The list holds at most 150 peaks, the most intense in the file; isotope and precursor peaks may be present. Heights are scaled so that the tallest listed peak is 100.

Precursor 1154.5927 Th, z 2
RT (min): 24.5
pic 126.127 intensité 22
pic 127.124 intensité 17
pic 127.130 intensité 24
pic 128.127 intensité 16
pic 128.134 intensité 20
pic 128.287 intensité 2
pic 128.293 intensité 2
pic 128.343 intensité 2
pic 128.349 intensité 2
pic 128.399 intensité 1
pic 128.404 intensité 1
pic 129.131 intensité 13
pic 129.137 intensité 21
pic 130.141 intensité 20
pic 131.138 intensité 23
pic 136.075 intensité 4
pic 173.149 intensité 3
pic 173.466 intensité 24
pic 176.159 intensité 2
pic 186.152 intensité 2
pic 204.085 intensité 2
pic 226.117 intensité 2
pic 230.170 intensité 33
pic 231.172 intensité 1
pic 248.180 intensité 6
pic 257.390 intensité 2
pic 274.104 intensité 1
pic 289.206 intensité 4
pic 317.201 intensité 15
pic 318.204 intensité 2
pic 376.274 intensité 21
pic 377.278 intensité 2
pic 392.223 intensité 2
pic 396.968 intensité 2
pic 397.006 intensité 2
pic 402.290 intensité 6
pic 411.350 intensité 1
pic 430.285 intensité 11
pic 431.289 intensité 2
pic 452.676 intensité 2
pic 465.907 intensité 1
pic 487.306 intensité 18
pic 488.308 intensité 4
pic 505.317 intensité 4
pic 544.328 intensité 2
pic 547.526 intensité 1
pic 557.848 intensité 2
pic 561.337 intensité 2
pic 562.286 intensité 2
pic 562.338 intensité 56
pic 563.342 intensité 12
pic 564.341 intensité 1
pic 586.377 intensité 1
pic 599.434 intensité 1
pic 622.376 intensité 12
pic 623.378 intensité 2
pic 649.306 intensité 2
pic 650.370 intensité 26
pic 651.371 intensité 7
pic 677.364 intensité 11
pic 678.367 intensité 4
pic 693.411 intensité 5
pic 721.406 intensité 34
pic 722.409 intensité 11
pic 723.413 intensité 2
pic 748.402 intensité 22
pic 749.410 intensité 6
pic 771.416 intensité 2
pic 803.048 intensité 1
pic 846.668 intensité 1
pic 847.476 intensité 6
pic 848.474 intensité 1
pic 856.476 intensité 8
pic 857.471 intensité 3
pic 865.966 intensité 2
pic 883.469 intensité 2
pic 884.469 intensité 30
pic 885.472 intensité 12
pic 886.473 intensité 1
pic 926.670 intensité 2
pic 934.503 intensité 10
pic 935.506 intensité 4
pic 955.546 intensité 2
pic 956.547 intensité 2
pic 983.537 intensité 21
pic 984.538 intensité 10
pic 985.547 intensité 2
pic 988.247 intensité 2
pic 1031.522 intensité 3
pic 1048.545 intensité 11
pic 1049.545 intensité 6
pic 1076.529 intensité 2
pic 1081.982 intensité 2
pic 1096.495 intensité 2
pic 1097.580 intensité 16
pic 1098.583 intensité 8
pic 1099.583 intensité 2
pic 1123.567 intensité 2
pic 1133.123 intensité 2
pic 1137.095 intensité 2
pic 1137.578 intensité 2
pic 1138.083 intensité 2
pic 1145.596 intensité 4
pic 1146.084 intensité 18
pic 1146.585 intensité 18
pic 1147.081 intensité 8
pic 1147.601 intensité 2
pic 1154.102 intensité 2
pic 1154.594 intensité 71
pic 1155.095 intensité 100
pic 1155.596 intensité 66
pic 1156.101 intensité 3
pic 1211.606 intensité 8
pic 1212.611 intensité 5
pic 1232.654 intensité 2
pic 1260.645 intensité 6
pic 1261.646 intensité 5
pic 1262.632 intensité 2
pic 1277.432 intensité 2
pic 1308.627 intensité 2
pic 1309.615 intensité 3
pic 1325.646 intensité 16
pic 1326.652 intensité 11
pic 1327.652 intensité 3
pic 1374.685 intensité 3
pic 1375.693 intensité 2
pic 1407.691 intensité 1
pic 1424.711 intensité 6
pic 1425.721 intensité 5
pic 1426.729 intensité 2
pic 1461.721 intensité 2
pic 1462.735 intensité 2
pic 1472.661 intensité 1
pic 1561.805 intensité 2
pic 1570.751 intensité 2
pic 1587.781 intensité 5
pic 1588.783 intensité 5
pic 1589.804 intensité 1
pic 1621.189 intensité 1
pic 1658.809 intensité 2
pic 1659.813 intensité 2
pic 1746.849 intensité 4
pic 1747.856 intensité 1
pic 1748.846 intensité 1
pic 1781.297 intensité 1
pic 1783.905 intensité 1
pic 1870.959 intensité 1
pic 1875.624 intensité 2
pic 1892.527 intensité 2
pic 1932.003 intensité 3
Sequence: (tmt)-SLGYAYVNYNSVADGEK(tmt), 99%
Modifications: a TMT 6/10/11-plex tag on the N-terminus and a TMT 6/10/11-plex tag on K17; Elemental formula: C98[13C]8H160N22[15N]2O33; Theoretical neutral mass: 2307.1789 Da; Precursor mass error: -3.5 ppm; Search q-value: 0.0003; Protein's organism: Chaetomium thermophilum; Measured neutral mass: 2307.171 Da; Order not shown by the fragments: none
Annotation: 376.274 y1 | 505.317 y2 | 562.338 y3 | 677.364 y4 | 748.402 y5 | 847.476 y6 | 934.503 y7 | 1048.545 y8 | 1211.606 y9 | 1325.646 y10 | 1424.711 y11 | 1587.781 y12 | 1658.809 y13 | 317.201 b1 | 430.285 b2 | 487.306 b3 | 650.370 b4 | 721.406 b5 | 884.469 b6 | 983.537 b7 | 1097.580 b8 | 1260.645 b9 | 1374.685 b10 | 1461.721 b11 | 1746.849 b14 | 544.328 y3-H2O | 1031.522 y8-NH3 | 1308.627 y10-NH3 | 1407.691 y11-NH3 | 1570.751 y12-NH3 | 289.206 a1 | 402.290 a2 | 622.376 a4 | 693.411 a5 | 856.476 a6 | 955.546 a7 | 1232.654 a9 | 1145.596 precursor-H2O++ | 1146.084 precursor-NH3++ | 1154.594 precursor++ | 136.075 imm(Y) | 230.170 tag ion | 126.127 tag reporter | 127.124 tag reporter | 127.130 tag reporter | 128.127 tag reporter | 128.134 tag reporter | 129.131 tag reporter | 129.137 tag reporter | 130.141 tag reporter | 131.138 tag reporter | 231.172 tag ion iso1 | 318.204 b1 iso1 | 377.278 y1 iso1 | 431.289 b2 iso1 | 488.308 b3 iso1 | 563.342 y3 iso1 | 564.341 y3 iso2 | 623.378 a4 iso1 | 651.371 b4 iso1 | 678.367 y4 iso1 | 722.409 b5 iso1 | 723.413 b5 iso2 | 749.410 y5 iso1 | 848.474 y6 iso1 | 885.472 b6 iso1 | 886.473 b6 iso2 | 935.506 y7 iso1 | 956.547 a7 iso1 | 984.538 b7 iso1 | 985.547 b7 iso2 | 1049.545 y8 iso1 | 1098.583 b8 iso1 | 1099.583 b8 iso2 | 1146.585 precursor-NH3++ iso1 | 1147.081 precursor-NH3++ iso2 | 1155.095 precursor++ iso1 | 1155.596 precursor++ iso2 | 1156.101 precursor++ iso3 | 1212.611 y9 iso1 | 1261.646 b9 iso1 | 1326.652 y10 iso1 | 1327.652 y10 iso2 | 1375.693 b10 iso1 | 1425.721 y11 iso1 | 1426.729 y11 iso2 | 1462.735 b11 iso1 | 1588.783 y12 iso1 | 1659.813 y13 iso1 | 1747.856 b14 iso1 | 1748.846 b14 iso2

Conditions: organism=Thermochaetoides thermophila. Conditions of this sample: strain: CGMCC 3.17990; material: mycelium; medium: CCM medium; time: 3 days growth; temperature: 30, 50 and 55 °C mixed in one TMT set; fraction: 1. Proteolysis was carried out with trypsin. MS/MS on Q Exactive Plus, fragmentation by HCD.